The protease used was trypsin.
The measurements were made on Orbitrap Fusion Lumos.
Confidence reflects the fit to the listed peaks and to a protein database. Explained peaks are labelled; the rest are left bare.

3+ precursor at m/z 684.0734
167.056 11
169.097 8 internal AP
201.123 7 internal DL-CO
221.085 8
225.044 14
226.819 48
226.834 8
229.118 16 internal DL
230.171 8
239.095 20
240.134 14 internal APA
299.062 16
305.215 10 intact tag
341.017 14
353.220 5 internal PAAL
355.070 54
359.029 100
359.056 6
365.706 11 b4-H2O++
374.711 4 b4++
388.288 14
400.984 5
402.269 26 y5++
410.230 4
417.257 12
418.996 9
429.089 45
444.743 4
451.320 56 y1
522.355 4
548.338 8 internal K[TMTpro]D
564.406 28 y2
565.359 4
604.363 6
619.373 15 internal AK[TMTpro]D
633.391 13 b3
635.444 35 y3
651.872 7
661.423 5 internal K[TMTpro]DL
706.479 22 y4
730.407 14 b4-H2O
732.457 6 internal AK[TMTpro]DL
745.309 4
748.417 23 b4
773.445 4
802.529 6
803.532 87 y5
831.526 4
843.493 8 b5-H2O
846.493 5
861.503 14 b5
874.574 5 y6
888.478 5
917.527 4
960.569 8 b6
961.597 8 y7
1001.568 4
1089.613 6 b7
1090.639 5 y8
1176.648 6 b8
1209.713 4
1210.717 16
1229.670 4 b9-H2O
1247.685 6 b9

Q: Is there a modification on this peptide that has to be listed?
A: Yes. To report: a TMTpro tag on K3 and a TMTpro tag on K14.

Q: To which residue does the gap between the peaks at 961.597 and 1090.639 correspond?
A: The two peaks differ by 129.042; this matches glutamate (E), residue mass 129.043.

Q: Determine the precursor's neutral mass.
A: Neutral mass: 2049.198 Da; formula: (m/z − 1.00728) × 3.

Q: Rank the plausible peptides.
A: EAK[TMTpro]DLVESAPAALK[TMTpro]
Reliability: 99%